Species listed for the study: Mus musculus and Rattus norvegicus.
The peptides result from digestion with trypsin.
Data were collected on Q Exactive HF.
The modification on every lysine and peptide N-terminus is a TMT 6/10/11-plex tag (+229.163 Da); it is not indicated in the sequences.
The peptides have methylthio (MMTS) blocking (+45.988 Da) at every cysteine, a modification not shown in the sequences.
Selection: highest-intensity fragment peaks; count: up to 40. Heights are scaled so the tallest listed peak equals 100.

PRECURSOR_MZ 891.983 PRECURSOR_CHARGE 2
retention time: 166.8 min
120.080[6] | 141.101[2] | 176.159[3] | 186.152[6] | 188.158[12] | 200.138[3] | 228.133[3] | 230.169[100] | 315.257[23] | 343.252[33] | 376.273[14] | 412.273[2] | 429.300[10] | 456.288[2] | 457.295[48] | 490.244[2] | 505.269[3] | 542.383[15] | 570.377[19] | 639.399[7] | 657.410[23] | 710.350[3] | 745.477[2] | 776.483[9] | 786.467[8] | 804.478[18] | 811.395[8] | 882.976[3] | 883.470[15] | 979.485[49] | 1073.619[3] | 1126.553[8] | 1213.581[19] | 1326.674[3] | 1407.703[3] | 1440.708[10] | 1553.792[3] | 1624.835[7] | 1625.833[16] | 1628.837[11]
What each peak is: y1 +K at 376.273, y4 +GCQ at 710.350, y5 +T at 811.395, y7 +PA at 979.485, y7++ at 490.244, y8 +F at 1126.553, y9 +S at 1213.581, y10 +I at 1326.674, y11 +N at 1440.708, b1 +L at 343.252, b2 +N at 457.295, b3 +I at 570.377, b4 +S at 657.410, b5 +F at 804.478, b8 +PAT at 1073.619, b4-H2O at 639.399, b5-H2O at 786.467, a1 at 315.257, a2 at 429.300, a3 at 542.383, a5 at 776.483, precursor-H2O++ at 882.976, precursor-NH3++ at 883.470, internal NI-CO at 200.138, internal NI at 228.133, immonium F at 120.080, tag ion at 230.169
Interpretation: LNISFPATGCQK
Estimated probability: 99%
Bonds covered: 8 of 11; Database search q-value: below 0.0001; Stretches of unproven order: P6-A7, G9-Q11